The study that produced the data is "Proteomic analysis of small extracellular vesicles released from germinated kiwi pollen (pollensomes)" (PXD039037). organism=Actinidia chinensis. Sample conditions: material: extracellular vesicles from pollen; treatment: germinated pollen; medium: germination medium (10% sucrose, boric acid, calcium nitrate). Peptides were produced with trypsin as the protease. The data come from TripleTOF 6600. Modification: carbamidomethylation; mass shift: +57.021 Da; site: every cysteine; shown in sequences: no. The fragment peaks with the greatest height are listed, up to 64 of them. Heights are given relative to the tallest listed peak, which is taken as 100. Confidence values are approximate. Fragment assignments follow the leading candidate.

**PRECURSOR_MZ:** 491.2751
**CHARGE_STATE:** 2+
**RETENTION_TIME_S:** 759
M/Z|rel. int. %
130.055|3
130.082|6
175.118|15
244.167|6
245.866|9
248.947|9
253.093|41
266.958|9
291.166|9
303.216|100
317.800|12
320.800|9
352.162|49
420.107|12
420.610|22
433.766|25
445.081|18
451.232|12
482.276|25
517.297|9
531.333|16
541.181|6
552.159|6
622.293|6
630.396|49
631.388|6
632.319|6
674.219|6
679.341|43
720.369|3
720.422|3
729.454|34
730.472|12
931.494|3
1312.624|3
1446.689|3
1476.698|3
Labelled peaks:
175.118 y1+ +R
303.216 y2+ +K
531.333 y4+ +ID
630.396 y5+ +V
729.454 y6+ +V
433.766 y7++ +H
253.093 b2+ +DH
352.162 b3+ +V
451.232 b4+ +V
679.341 b6+ +ID
482.276 p-H2O++
Peptide: DHVVIDKR
How sure: almost certain
Chemical formula: C42H72N14O13
Theoretical neutral mass: 980.5403 Da
Observed mass: 980.536 Da
Order not fixed by the main ion series: I5-D6